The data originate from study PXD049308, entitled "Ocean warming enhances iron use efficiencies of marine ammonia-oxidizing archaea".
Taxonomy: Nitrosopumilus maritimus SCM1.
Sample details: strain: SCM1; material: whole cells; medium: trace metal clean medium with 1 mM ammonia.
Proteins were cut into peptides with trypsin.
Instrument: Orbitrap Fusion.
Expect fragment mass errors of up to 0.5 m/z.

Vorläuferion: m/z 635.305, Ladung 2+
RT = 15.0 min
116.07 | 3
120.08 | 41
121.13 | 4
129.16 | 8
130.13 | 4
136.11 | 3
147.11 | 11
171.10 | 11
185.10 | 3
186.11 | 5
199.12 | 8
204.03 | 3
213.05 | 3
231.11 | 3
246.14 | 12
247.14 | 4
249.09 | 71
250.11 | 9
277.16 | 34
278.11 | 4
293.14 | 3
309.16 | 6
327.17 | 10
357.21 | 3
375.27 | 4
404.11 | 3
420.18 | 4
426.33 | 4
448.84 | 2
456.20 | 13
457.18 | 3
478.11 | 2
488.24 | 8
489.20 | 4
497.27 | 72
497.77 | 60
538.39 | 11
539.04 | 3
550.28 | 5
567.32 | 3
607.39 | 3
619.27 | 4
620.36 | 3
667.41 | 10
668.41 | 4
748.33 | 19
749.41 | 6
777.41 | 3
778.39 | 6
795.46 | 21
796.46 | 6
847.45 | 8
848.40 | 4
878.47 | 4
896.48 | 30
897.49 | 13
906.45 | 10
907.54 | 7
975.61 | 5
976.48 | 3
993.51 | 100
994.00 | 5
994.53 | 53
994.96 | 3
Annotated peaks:
147.11	y1 +K
246.14	y2 +V
375.27	y3 +E
538.39	y4 +Y
667.41	y5 +E
795.46	y6 +Q
896.48	y7 +T
448.84	y7^2
993.51	y8 +P
497.27	y8^2
277.16	b2 +FE
129.16	y1-H2O
777.41	y6-H2O
778.39	y6-NH3
975.61	y8-H2O
488.24	y8-H2O^2
249.09	a2
136.11	immonium Y
668.41	y5 13C
796.46	y6 13C
897.49	y7 13C
Top candidate: FEPTQEYEVK, confident
Monoisotopic mass: 1268.5925 Da
Matched intensity: 55%
Bond coverage: 8 of 9
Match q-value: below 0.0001
Source protein: Uncharacterized protein (Nmar_1541, A9A4Y3)
Taxon: Nitrosopumilus maritimus
Order not fixed by the main ion series: F1-E2